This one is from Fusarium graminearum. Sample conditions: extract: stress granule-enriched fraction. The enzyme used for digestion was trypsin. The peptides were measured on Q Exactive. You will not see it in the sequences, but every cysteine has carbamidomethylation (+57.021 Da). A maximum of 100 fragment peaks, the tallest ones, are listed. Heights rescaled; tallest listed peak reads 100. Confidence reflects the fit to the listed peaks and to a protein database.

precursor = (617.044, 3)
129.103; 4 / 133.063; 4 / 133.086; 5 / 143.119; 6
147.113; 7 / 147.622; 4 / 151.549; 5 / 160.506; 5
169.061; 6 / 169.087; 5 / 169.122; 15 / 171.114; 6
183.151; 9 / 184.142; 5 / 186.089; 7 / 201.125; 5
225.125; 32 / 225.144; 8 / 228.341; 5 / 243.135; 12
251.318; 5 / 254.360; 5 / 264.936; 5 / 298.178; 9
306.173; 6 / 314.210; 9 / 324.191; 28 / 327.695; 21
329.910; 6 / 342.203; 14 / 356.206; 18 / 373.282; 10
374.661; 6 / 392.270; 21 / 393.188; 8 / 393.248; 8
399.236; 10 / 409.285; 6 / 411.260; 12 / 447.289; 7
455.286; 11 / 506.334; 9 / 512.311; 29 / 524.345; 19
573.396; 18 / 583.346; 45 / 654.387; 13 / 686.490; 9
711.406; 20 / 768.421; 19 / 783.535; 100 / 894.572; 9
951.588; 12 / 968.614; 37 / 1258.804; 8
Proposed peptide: [Acetyl]-VTVLGAAGGIGQPLSLLLK (prob. 0.90)
PTMs: acetylation on the N-terminus | Chemical formula: C85H149N21O24 | Monoisotopic mass: 1848.1084 Da | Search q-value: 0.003 | Organism: Gibberella zeae | Measured neutral mass: 1848.110 Da
Fragment ions:
m/z 129.103: y1-H2O
m/z 143.119: internal LG-CO
m/z 147.113: y1
m/z 171.114: internal LG
m/z 186.089: internal GQ
m/z 201.125: internal TV
m/z 225.125: b2-H2O
m/z 243.135: b2
m/z 298.178: internal PLS
m/z 314.210: a3
m/z 324.191: b3-H2O
m/z 342.203: b3
m/z 373.282: y3
m/z 392.270: y7++
m/z 411.260: internal PLSL
m/z 447.289: y8-H2O++
m/z 455.286: b4
m/z 512.311: b5
m/z 524.345: internal PLSLL
m/z 573.396: y5
m/z 583.346: b6
m/z 654.387: b7
m/z 686.490: y6
m/z 711.406: b8
m/z 768.421: b9
m/z 783.535: y7
m/z 894.572: y8-NH3
m/z 951.588: y9-NH3
m/z 968.614: y9